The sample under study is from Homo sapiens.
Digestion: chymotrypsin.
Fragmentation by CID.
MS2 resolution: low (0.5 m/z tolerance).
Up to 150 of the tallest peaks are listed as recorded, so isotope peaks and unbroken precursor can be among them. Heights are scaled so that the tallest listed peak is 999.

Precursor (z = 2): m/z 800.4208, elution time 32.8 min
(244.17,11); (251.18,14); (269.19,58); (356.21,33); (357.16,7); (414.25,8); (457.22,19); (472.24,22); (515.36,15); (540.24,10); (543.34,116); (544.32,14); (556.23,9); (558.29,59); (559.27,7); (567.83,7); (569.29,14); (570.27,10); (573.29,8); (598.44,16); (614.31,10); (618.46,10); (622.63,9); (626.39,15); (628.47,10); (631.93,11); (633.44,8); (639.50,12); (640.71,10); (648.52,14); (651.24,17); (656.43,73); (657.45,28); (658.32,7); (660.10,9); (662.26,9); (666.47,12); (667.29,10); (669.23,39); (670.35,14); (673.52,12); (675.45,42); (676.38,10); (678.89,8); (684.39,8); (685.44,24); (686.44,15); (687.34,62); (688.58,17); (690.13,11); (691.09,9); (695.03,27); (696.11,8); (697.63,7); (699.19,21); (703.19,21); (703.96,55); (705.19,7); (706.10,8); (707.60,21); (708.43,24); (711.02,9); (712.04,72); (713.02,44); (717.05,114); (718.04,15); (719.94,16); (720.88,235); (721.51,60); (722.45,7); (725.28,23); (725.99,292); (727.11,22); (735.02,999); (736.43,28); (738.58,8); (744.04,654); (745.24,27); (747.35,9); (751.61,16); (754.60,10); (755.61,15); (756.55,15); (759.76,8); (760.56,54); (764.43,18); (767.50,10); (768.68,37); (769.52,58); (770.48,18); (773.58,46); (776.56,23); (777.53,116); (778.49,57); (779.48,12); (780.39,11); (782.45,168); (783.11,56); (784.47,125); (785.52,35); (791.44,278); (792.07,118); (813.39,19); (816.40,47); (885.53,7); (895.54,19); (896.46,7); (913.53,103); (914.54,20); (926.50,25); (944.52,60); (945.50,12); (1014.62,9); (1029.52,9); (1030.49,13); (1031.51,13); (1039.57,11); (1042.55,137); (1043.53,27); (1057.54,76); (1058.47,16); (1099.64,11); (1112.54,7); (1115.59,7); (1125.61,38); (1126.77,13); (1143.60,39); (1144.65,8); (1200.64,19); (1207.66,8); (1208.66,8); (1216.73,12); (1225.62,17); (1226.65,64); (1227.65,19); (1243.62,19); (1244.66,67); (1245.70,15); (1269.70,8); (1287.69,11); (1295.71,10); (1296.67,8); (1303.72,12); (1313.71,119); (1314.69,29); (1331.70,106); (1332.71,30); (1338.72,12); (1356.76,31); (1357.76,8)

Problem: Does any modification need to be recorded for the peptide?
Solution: Negative.

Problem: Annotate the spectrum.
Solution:
269.19  y2
356.21  y3
357.16  y3 iso1
543.34  b5
544.32  b5 iso1
558.29  y5
559.27  y5 iso1
656.43  b6
657.45  b6 iso1
687.34  y6
725.99  b13-H2O(2+)
735.02  b13(2+)
784.47  b7
785.52  b7 iso1
791.44  p-H2O(2+)
816.40  y7
913.53  b8
914.54  b8 iso1
926.50  y8-H2O
944.52  y8
945.50  y8 iso1
1042.55  b9
1043.53  b9 iso1
1057.54  y9
1058.47  y9 iso1
1125.61  b10-H2O
1126.77  b10-H2O iso1
1143.60  b10
1144.65  b10 iso1
1244.66  b11
1245.70  b11 iso1
1313.71  b12-H2O
1331.70  b12
1332.71  b12 iso1
1356.76  y12
1357.76  y12 iso1

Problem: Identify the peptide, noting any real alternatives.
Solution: SRIGEIKEETTSHL (0.99)

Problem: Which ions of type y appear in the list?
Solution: y2, y3, y5, y6, y7, y8, y9 and y12.